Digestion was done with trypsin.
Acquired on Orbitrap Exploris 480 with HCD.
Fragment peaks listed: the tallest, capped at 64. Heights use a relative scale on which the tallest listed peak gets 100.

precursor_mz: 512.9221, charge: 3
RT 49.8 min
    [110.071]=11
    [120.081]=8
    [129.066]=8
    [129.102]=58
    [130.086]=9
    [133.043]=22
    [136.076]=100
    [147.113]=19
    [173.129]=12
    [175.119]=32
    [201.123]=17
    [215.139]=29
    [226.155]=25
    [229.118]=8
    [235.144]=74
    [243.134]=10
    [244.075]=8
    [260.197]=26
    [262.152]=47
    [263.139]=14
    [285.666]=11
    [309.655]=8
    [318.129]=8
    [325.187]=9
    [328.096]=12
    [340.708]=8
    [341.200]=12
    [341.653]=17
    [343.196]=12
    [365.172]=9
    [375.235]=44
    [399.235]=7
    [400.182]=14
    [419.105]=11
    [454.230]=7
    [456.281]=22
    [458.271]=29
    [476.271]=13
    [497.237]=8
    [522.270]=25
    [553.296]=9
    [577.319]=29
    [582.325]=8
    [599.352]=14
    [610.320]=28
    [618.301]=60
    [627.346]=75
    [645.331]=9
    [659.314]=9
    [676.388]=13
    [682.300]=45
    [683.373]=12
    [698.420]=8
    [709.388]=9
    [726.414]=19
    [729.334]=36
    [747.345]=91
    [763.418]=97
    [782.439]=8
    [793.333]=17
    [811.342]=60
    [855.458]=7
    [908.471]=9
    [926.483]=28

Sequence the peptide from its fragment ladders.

Given a precursor m/z of 512.9221 and a charge of 3+, the neutral mass equals 1535.744 Da.

y series, C-terminal end first, starting from the mass of water plus a proton (19.018):
y1 175.119: +156.101 = R
y2 262.152: +87.033 = S
y3 375.235: +113.083 = L/I
y4 522.270: +147.035 = M(+15.99)
y5 682.300: +160.030 = C(+57.02)
y6 811.342: +129.042 = E
Remainder from the last y ion to MH+: 725.41 = a gap, left open

Starting from a proton (1.007), the b series reads from the N-terminus:
b(n) 343.196: +342.189 = perhaps R + W (order unknown)
b(n) 456.281: +113.085 = L/I
b(n) 627.346: +171.065 = perhaps G + N (order unknown)
b(n) 726.414: +99.068 = V
b(n) 855.458: +129.044 = E

Partial sequence: <342.189>L<171.065>VEC[+57.0215]M[+15.9949]LSR. L = Leu or Ile.

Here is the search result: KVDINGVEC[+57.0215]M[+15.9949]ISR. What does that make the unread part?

KVD accounts for the 342.189 gap (calc. 342.190).
NG accounts for the 171.065 gap (calc. 171.064).
The peptide's calculated mass is 1535.744 Da.

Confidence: secure
Peak labels: 175.119 y1; 262.152 y2; 375.235 y3; 522.270 y4; 682.300 y5; 341.653 y5²⁺; 811.342 y6; 343.196 b3; 456.281 b4; 285.666 b5²⁺; 627.346 b6; 726.414 b7; 855.458 b8; 458.271 y4-CH4SO; 618.301 y5-CH4SO; 309.655 y5-CH4SO²⁺; 747.345 y6-CH4SO; 793.333 y6-H2O; 325.187 b3-H2O; 553.296 b5-NH3; 610.320 b6-NH3; 709.388 b7-NH3; 599.352 a6; 698.420 a7; 400.182 int(DING); 133.043 imm(C(cam))
Likely also present: VYSVTTDLK (2+, m/z 513.28): 147.113 y1; 260.197 y2; 263.139 b2; 476.271 y4; 577.319 y5; 676.388 y6; 763.418 y7; 926.483 y8